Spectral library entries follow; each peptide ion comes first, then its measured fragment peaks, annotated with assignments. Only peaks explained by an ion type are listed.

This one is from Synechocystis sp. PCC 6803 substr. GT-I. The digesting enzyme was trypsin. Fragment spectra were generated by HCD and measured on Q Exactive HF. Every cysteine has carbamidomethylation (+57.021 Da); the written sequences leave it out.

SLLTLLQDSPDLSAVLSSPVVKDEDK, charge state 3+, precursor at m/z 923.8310
197.129 13 int PV
199.181 9 int LL-CO
201.124 74 b2
213.087 13 int PD
215.139 42 int LT
227.175 8 int LL
242.150 14 int LQ
244.093 8 int QD
262.140 13 y2
284.160 13 int SPV
296.197 14 b3-H2O
310.213 33 int LLT-H2O
314.207 37 b3
326.170 10 int PDL
328.223 20 int LLT
357.177 9 int LQD
391.182 10 y3
397.245 100 b4-H2O
413.202 9 int SPDL
415.255 51 b4
500.344 14 a5
506.210 18 y4
510.329 71 b5-H2O
528.340 33 b5
583.305 8 int PDLSAV
623.414 22 b6-H2O
634.304 35 y5
641.424 13 b6
733.374 17 y6
899.975 52 y17 2+
929.495 66 y8
943.491 63 y18 2+
992.495 9 y19-NH3 2+
1001.005 58 y19 2+
1016.526 42 y9
1056.029 25 y20-H2O 2+
1056.524 81 y20-NH3 2+
1065.035 43 y20 2+
1103.559 89 y10
1112.571 10 y21-H2O 2+
1121.577 95 y21 2+
1169.613 8 y22-NH3 2+
1178.121 30 y22 2+
1216.642 96 y11
1228.643 33 y23 2+
1315.713 39 y12
1386.748 35 y13
1473.781 46 y14
1586.859 16 y15
1798.946 30 y17
2001.007 9 y19
Confidence: confident, 99%

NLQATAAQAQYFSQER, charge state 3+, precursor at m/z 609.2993
136.076 69 Imm-Y
175.119 17 y1
200.103 33 int QA
200.140 55 a2
228.134 16 b2
356.193 18 b3
427.230 9 b4
432.221 9 y3
519.252 54 y4
581.305 17 b6-H2O
582.291 24 b6-NH3
599.314 16 b6
653.325 13 b7-NH3
666.321 91 y5
670.352 13 b7
829.384 100 y6
940.420 16 y7-NH3
957.446 40 y7
1028.480 45 y8
1156.540 11 y9
Confidence: confident, 99%

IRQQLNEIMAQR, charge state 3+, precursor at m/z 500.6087
104.054 6 Imm-M
175.119 24 y1
374.215 31 y3
441.744 5 b7 2+
488.230 6 y4-NH3
498.317 7 a4
505.255 100 y4
526.310 32 b4
611.398 8 a5
618.338 26 y5
639.394 19 b5
747.381 19 y6
753.435 11 b6
861.424 21 y7
882.479 36 b7
Confidence: confident, 99%

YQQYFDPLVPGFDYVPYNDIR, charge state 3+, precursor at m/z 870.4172
183.149 4 int PL-CO
211.144 6 int PL
257.125 2 int QQ
263.103 2 int FD
279.097 2 int DY
288.203 29 y2
292.129 9 b2
302.150 8 int PGF
310.213 4 int PLV
326.171 3 int DPL
375.167 2 int PYN
389.199 7 y6 2+
403.161 4 b3-NH3
417.177 30 int PGFD
420.188 9 b3
426.166 3 int YFD
490.192 3 int PYND
517.274 3 y4
554.223 6 int QYFD
580.240 16 int PGFDY
583.252 5 b4
651.315 10 y10 2+
679.309 15 int PGFDYV
728.349 19 y12 2+
730.321 3 b5
760.359 3 y6-NH3
777.389 100 y6
827.335 2 b6-H2O
845.346 12 b6
876.459 18 y7
1039.522 18 y8
1055.485 15 b8
1137.531 4 b9-NH3
1154.551 31 b9
1301.619 5 y10
1358.636 8 y11
1455.692 41 b12
Confidence: confident, 99%

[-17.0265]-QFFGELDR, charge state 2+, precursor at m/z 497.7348
84.045 7 a1
86.097 100 Imm-L/I
101.071 5 Imm-Q
102.055 3 Imm-E
120.081 80 Imm-F
175.119 14 y1
187.071 4 int GE
201.124 6 int LD-CO
205.097 4 int FG
229.118 3 int LD
231.113 11 a2
290.146 6 y2
334.140 3 int FGE
368.685 4 y6 2+
378.181 3 a3
403.231 17 y3
406.176 6 b3
532.273 9 y4
589.295 36 y5
736.360 5 y6
Confidence: confident, 99%